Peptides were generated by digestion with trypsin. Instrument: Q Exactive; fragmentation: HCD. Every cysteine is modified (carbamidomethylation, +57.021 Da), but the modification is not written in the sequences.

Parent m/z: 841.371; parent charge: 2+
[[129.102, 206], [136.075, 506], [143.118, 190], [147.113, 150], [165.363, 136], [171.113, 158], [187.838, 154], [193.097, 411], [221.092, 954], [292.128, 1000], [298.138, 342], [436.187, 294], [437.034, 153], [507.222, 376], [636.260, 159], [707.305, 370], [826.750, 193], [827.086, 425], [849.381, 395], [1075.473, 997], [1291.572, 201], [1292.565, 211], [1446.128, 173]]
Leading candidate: none found
Observed mass: 1680.727 Da